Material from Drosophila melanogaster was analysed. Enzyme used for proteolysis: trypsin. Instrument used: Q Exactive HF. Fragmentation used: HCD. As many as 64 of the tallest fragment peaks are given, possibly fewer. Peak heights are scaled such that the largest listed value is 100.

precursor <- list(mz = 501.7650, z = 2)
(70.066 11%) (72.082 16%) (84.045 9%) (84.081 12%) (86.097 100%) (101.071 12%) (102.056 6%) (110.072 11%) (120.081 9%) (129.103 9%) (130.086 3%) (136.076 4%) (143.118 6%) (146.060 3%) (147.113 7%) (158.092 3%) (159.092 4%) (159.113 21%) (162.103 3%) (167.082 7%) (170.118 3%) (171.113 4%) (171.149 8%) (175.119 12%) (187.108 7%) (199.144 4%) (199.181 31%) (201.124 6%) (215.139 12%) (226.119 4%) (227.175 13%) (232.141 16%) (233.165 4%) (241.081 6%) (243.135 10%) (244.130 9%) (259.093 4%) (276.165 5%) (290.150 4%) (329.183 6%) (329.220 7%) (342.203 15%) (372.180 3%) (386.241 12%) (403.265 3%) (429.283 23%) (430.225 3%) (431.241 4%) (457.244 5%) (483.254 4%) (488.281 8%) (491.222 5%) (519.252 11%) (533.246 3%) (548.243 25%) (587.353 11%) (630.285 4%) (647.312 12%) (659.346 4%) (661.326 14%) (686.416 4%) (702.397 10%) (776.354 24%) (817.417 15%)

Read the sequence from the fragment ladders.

The precursor m/z of 501.7650 at charge 2+ translates to a neutral mass of 1001.515 Da.

y series, C-terminal end first, starting from the mass of water plus a proton (19.018):
y1 175.119: +156.101 = R
y2 232.141: +57.022 = G
y(n) 491.222: +259.081 = a mass that would fit C(+57.02) + V, or M + Q
y(n) 548.243: +57.021 = G
y(n) 661.326: +113.083 = L/I
y(n) 776.354: +115.028 = D
Interval from the last y ion to the full peptide (MH+): 226.17 = perhaps L/I + L/I

b ions, from the N-terminus, starting at a proton (1.007):
b2 227.175: +226.168 = perhaps L/I + L/I
b3 342.203: +115.028 = D

So far the sequence reads <226.168>DLG<259.081>GR, with masses in place of the unread parts. L stands for leucine or isoleucine, which have the same mass.

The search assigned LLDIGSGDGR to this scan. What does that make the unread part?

226.168 Da is LL, whose residues add up to 226.168.
259.081 Da is SGD, whose residues add up to 259.080.
Total: 1001.514 Da calculated, 1001.515 Da from the precursor.

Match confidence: 99%
What each peak is: L/I immonium 86.10, y1-NH3 158.09, y1 175.12, a2 199.18, b2 227.18, y2 232.14, b3 342.20, y5 491.22, y6 548.24, y7 661.33, y8 776.35